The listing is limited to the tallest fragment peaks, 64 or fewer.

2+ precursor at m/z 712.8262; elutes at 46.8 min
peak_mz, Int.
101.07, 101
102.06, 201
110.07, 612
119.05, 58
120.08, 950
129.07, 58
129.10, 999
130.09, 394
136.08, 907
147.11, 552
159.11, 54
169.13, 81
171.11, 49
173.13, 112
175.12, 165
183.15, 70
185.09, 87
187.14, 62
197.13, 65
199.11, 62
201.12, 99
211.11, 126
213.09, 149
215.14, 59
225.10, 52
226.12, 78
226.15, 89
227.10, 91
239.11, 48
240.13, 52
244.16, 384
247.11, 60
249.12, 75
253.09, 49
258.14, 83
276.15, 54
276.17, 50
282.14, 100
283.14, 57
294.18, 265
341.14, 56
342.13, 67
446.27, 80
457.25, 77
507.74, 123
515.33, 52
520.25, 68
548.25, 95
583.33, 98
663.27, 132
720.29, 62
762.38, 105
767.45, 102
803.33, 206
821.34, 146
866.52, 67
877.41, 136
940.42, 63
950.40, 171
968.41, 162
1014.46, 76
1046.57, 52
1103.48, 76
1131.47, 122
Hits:
1) LN(-nh3)AEHDGTFYFK	medium
Precursor neutral mass: 1423.638 Da
Fragment annotation:
102.06,immonium E
110.07,immonium H
120.08,immonium F
129.10,y(1)-H2O
130.09,y(1)-NH3
136.08,immonium Y
147.11,y(1)
211.11,b(2)
225.10,int(HD-CO)
249.12,int(TF)
253.09,int(HD)
276.17,y(2)-H2O
282.14,b(3)
294.18,y(2)
457.25,y(3)
507.74,y(8)++
520.25,a(5)
548.25,b(5)
663.27,b(6)
720.29,b(7)
762.38,y(6)
803.33,b(8)-H2O
821.34,b(8)
877.41,y(7)
940.42,a(9)
950.40,b(9)-H2O
968.41,b(9)
1014.46,y(8)
1103.48,a(10)
1131.47,b(10)

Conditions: Digest: trypsin. Instrument used: Q Exactive HF-X.